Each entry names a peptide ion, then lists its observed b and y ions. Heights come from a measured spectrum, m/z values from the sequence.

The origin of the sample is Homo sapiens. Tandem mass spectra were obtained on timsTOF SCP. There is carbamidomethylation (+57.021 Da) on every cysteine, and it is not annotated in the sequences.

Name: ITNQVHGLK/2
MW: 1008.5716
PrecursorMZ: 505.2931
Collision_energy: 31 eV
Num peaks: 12
215.1390 211 b2
260.1969 392 y2
317.2183 434 y3
454.2773 999 y4
457.2405 403 b4
553.3456 788 y5
556.3090 381 b5
681.4042 554 y6
750.3893 279 b7
795.4471 419 y7
863.4734 121 b8
896.4948 879 y8

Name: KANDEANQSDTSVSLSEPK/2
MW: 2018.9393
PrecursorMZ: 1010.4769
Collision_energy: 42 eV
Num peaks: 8
373.2082 624 y3
429.2092 272 b4
460.2402 818 y4
558.2518 659 b5
629.2889 999 b6
743.3318 726 b7
871.3904 477 b8
958.4225 590 b9

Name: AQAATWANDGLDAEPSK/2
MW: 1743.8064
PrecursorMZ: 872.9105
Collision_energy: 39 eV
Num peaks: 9
271.1401 855 b3
331.1976 931 y3
443.2249 999 b5
460.2402 643 y4
700.3413 457 b7
816.4098 940 y8
931.4367 576 y9
1045.4796 652 y10
1116.5167 279 y11

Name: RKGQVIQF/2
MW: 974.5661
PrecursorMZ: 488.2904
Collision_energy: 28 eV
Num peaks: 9
285.2033 234 b2
294.1448 332 y2
342.2248 370 b3
407.2289 272 y3
470.2834 280 b4
506.2973 405 y4
569.3518 999 b5
682.4359 562 b6
810.4944 297 b7

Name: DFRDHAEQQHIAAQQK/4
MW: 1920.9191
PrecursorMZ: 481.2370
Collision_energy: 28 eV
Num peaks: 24
273.1557 610 y5++
275.1714 242 y2
336.1484 522 b5++
419.2037 79 b3
436.1883 535 b7++
462.2565 238 y8++
474.2671 364 y4
500.2176 401 b8++
534.2307 259 b4
545.3042 702 y5
564.2469 999 b9++
590.8071 376 y10++
626.3256 410 y11++
632.7763 272 b10++
658.3882 280 y6
671.2896 514 b5
689.3184 564 b11++
742.3267 485 b6
760.3555 410 b13++
830.4191 284 y14++
871.3693 138 b7
888.4141 217 b15++
1051.5643 355 y9
1127.4865 230 b9

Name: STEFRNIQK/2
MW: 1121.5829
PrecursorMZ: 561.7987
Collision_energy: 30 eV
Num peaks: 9
318.1296 884 b3
502.2984 768 y4
621.2991 567 b5
658.3995 432 y5
735.3420 759 b6
805.4679 547 y6
848.4261 615 b7
934.5105 999 y7
976.4847 211 b8

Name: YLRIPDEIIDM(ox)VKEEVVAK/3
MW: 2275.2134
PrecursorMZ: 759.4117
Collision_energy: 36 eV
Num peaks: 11
524.7890 999 y9++
545.3293 327 y5
546.3398 302 b4
614.8323 704 b10++
674.3719 565 y6
759.9078 151 y13++
802.4669 427 y7
887.4622 440 b7
980.5084 528 b16++
1030.0426 339 b17++
1163.5977 239 y10

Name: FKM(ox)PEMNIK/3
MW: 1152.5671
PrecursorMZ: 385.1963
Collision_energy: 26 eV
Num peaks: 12
260.1969 456 y2
276.1707 651 b2
374.2398 533 y3
423.2061 553 b3
503.7567 999 y8++
504.2381 307 b8++
505.2803 440 y4
520.2588 384 b4
634.3229 492 y5
649.3014 589 b5
731.3756 476 y6
878.4110 251 y7

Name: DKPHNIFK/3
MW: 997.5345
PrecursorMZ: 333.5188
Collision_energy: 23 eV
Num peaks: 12
244.1292 565 b2
294.1812 999 y2
296.6455 883 b5++
329.6872 596 y5++
378.2136 875 y6++
407.2653 542 y3
478.2408 294 b4
521.3082 294 y4
592.2838 410 b5
658.3671 550 y5
705.3679 596 b6
755.4199 356 y6

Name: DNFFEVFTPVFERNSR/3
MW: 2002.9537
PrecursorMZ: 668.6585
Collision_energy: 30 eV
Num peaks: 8
230.0771 421 b2
377.1456 481 b3
626.8253 927 y10++
653.2566 259 b5
676.3595 277 y11++
740.8808 999 y12++
814.4150 734 y13++
887.9492 548 y14++

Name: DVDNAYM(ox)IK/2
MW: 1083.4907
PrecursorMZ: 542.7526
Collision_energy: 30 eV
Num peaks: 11
215.1026 672 b2
260.1969 377 y2
330.1296 472 b3
407.2323 560 y3
444.1725 527 b4
515.2096 416 b5
570.2956 682 y4
641.3327 882 y5
755.3756 544 y6
870.4026 999 y7
969.4710 366 y8

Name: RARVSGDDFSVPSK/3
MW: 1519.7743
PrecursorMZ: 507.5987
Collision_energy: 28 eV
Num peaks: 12
331.1976 537 y3
371.7014 277 b7++
429.2148 999 b8++
502.7491 428 b9++
517.2980 311 y5
546.2651 579 b10++
595.7993 215 b11++
644.3256 260 b12++
664.3665 188 y6
682.8439 314 y13++
779.3934 292 y7
1091.5228 111 b10

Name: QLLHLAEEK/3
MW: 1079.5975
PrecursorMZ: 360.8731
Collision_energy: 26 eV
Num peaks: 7
276.1554 654 y2
363.6927 829 y6++
405.1980 527 y3
420.2347 587 y7++
476.2351 999 y4
492.2929 497 b4
589.3192 369 y5